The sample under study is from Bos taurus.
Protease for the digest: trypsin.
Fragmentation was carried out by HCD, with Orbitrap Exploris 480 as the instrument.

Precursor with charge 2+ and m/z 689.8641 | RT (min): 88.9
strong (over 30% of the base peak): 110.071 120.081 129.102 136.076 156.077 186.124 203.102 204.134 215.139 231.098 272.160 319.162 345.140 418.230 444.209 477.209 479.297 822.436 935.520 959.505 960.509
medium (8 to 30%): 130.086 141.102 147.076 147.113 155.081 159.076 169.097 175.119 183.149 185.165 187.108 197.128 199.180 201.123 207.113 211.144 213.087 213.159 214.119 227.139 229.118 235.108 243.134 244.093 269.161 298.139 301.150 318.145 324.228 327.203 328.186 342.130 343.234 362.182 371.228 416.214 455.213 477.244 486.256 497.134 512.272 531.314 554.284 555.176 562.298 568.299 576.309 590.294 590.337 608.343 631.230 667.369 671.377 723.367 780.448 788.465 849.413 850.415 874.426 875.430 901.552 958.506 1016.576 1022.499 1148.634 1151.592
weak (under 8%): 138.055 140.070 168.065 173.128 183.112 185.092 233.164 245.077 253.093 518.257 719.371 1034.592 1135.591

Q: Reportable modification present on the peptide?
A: No.

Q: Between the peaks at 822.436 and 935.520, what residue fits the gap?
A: The difference is 113.084, which corresponds to leucine or isoleucine (L/I), residue mass 113.084.

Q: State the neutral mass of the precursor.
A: Neutral mass: 1377.714 Da; formula: (m/z − 1.00728) × 2.

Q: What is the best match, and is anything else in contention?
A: TENVLVDEPLIH (99%)

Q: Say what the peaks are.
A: 110.071 (immonium H); 156.077 (y1); 203.102 (a2); 213.087 (b2-H2O); 231.098 (b2); 269.161 (y2); 324.228 (PLI internal); 327.203 (NVL internal); 328.186 (LVD internal); 342.130 (DEP internal); 345.140 (b3); 416.214 (a4); 444.209 (b4); 455.213 (DEPL internal); 479.297 (y4); 608.343 (y5); 723.367 (y6); 822.436 (y7); 935.520 (y8); 1016.576 (y9-H2O); 1034.592 (y9); 1148.634 (y10)

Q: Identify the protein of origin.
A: Kinectin 1 (KTN1, A0AAA9SFW6), residues 218 to 229.

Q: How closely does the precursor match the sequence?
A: Compared with the calculated m/z (689.8643), the error amounts to -0.3 ppm.